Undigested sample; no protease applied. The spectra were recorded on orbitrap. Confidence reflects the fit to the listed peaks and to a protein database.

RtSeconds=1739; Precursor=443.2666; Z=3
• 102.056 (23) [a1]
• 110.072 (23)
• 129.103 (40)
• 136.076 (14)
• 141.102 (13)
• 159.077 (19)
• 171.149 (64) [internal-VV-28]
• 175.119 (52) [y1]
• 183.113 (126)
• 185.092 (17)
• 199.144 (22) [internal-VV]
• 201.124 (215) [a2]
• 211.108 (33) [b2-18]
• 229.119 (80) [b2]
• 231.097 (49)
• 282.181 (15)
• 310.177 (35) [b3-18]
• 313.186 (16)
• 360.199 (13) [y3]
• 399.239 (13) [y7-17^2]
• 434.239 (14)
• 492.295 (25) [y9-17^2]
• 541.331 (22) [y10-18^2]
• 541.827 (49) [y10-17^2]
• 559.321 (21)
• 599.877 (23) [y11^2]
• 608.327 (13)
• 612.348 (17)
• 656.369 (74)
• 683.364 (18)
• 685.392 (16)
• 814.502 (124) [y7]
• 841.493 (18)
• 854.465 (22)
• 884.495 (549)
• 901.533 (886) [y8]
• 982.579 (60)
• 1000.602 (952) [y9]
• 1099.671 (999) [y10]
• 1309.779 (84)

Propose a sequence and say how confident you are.
1. EVVVSGKLRGQR, 99%

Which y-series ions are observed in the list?
y1, y3, y7, y8, y9, y10 and y11.